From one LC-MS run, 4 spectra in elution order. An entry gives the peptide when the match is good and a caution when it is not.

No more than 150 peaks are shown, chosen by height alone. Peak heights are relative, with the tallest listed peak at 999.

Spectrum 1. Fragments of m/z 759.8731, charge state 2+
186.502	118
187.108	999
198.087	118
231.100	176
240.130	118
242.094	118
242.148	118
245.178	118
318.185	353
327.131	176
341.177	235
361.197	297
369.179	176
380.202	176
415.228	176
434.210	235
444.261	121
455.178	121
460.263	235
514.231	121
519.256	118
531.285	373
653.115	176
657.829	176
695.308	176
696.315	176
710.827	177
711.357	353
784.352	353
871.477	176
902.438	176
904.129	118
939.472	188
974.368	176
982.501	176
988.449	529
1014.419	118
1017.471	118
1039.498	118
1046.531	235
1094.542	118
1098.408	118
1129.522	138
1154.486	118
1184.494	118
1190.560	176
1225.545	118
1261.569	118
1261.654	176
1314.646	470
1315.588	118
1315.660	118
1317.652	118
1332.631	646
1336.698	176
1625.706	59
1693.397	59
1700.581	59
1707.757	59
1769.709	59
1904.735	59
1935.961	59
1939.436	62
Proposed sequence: FAVAAAPAATESSSAPA - medium
Neutral mass: 1517.732 Da
Ion assignments:
- y2, 187.108
- AVA internal, 242.148
- b3, 318.185
- b5, 460.263
- b6, 531.285
- b10, 871.477
- b11-18, 982.501
- y11, 988.449
- b15-18, 1314.646
- b15-18 13C, 1315.660
- b15, 1332.631

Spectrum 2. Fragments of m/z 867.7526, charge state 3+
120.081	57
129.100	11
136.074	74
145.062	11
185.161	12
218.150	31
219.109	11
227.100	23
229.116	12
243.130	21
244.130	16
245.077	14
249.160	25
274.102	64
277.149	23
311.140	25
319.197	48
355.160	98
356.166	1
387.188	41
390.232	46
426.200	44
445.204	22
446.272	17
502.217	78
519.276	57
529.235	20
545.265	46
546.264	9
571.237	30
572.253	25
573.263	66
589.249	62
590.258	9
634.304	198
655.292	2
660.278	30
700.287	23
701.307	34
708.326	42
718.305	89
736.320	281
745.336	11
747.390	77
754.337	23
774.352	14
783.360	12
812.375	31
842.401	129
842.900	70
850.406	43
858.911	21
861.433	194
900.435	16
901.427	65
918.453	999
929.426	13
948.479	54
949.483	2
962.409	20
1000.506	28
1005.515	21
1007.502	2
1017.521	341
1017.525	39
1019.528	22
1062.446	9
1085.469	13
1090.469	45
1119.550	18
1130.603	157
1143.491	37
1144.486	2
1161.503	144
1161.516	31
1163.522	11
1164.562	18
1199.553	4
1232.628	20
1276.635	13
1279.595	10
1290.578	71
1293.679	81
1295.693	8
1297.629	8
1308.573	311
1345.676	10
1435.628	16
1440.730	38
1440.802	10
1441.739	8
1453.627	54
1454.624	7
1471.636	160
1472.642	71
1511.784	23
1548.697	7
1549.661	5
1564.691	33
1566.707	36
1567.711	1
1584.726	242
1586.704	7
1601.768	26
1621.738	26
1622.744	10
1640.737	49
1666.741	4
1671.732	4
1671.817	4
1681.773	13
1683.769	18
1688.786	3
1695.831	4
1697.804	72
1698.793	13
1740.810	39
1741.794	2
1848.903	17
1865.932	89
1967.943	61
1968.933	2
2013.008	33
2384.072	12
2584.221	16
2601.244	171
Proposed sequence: SGELDSFPEQAFYLVGNIDEATAK - high
Theoretical neutral mass: 2600.2282 Da
Matched intensity: 79%
Bond coverage: 20 of 23
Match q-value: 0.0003
Neutral mass: 2600.236 Da
Ion assignments:
- imm(F), 120.081
- y1-18, 129.100
- imm(Y), 136.074
- b2, 145.062
- y2, 218.150
- PE internal, 227.100
- ATA internal, 244.130
- DE internal, 245.077
- b3, 274.102
- FY internal, 311.140
- y3, 319.197
- PEQ internal, 355.160
- PEQ internal 13C, 356.166
- b4, 387.188
- y4, 390.232
- PEQA internal, 426.200
- b5, 502.217
- y5, 519.276
- b6-18, 571.237
- PEQAF internal, 573.263
- b6, 589.249
- b6 13C, 590.258
- y6, 634.304
- b7-18, 718.305
- b7, 736.320
- y7, 747.390
- y8, 861.433
- y9-18, 900.435
- y9-17, 901.427
- y9, 918.453
- b9, 962.409
- y10-17, 1000.506
- y10, 1017.521
- b10, 1090.469
- y11, 1130.603
- b11-18, 1143.491
- b11-18 13C, 1144.486
- b11, 1161.503
- y21^2, 1164.562
- y12-17, 1276.635
- b12-18, 1290.578
- y12, 1293.679
- b12, 1308.573
- y13, 1440.730
- y13 13C, 1441.739
- b13-18, 1453.627
- b13-18 13C, 1454.624
- b13, 1471.636
- b13 13C, 1472.642
- y14, 1511.784
- b14-18, 1566.707
- b14-18 13C, 1567.711
- b14, 1584.726
- b15-17, 1666.741
- b15, 1683.769
- b16, 1740.810
- y17-17, 1848.903
- y17, 1865.932
- b18, 1967.943
- b18 13C, 1968.933
- y18, 2013.008
- b22, 2384.072
- p, 2601.244

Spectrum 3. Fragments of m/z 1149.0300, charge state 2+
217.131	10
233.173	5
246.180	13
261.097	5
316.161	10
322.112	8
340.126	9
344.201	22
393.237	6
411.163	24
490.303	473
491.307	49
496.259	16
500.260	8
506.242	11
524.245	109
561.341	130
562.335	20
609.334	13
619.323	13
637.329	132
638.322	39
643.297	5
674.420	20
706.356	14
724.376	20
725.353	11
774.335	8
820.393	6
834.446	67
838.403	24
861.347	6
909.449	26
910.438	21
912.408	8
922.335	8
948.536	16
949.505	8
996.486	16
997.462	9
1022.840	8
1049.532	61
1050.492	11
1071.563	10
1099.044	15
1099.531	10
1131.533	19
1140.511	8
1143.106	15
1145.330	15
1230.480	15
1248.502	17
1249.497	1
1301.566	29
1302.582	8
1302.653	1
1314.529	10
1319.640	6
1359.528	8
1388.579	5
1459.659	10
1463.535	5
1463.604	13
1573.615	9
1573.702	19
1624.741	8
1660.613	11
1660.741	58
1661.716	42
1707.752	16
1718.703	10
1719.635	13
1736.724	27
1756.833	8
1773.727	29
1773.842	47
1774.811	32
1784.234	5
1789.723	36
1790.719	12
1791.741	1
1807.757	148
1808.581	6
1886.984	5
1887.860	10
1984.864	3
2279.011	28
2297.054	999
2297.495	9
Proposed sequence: HSDAIISNASC[Trioxidation]TTNC[Carbamidomethyl]LAPFVK - fairly high
Theoretical neutral mass: 2296.0464 Da
Matched intensity: 81%
Bond coverage: 14 of 20
Neutral mass: 2296.045 Da
Ion assignments:
- y2, 246.180
- b3-18, 322.112
- b3, 340.126
- b4, 411.163
- y4, 490.303
- y4 13C, 491.307
- b5-18, 506.242
- b5, 524.245
- y5, 561.341
- a6, 609.334
- b6-18, 619.323
- b6, 637.329
- y6, 674.420
- b7-18, 706.356
- b7, 724.376
- b8-18, 820.393
- y7, 834.446
- b8, 838.403
- b9, 909.449
- b10, 996.486
- y9, 1049.532
- p-17^2, 1140.511
- b12, 1248.502
- b12 13C, 1249.497
- y11, 1301.566
- y13, 1459.659
- b14, 1463.604
- y14, 1573.702
- y15, 1660.741
- b16-18, 1718.703
- b16, 1736.724
- y16, 1773.842
- b17-18, 1789.723
- b17-18 13C, 1790.719
- b17, 1807.757
- p, 2297.054

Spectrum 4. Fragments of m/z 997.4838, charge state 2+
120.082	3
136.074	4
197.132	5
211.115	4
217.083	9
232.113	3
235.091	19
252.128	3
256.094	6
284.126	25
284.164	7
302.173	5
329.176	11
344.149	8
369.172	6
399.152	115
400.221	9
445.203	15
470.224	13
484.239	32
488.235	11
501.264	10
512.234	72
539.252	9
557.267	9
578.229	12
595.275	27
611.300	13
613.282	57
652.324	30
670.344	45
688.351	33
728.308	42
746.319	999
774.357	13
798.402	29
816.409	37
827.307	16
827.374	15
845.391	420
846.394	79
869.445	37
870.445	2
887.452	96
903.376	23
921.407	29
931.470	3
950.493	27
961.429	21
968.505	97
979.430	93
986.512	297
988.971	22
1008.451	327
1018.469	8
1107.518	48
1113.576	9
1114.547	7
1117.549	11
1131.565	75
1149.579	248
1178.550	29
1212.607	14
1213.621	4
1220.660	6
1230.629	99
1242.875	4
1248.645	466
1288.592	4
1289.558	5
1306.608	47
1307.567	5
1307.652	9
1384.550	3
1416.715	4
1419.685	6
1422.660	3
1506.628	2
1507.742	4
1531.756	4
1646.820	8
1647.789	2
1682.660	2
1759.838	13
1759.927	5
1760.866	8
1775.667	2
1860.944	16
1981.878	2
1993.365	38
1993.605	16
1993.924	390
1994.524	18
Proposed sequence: EGSITSIQAVYVPADDLTD - high
Theoretical neutral mass: 1992.9528 Da
Matched intensity: 79%
Bond coverage: 11 of 18
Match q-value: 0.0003
Neutral mass: 1992.953 Da
Ion assignments:
- imm(Y), 136.074
- y2-18, 217.083
- y2, 235.091
- b3-18, 256.094
- PAD internal, 284.126
- b4-18, 369.172
- PADD internal, 399.152
- SIQA internal, 400.221
- b5-18, 470.224
- b5, 488.235
- PADDL internal, 512.234
- y5, 578.229
- PADDLT internal, 613.282
- b7-18, 670.344
- b7, 688.351
- y7-18, 728.308
- y7, 746.319
- b8-18, 798.402
- b8, 816.409
- y8-18, 827.374
- y8, 845.391
- y8 13C, 846.394
- b9-18, 869.445
- b9-18 13C, 870.445
- b9, 887.452
- b10-18, 968.505
- b10, 986.512
- p-17^2, 988.971
- y9, 1008.451
- y10, 1107.518
- b11-18, 1131.565
- b11, 1149.579
- y11, 1178.550
- b12-18, 1230.629
- b12, 1248.645
- y12-18, 1288.592
- y12, 1306.608
- y13, 1419.685
- b15, 1531.756

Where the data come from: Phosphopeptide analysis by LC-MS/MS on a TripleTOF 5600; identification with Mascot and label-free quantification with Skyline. Sample details: organism: Physcomitrella patens. Protein digestion was performed with trypsin. The instrument in this experiment was TripleTOF 5600.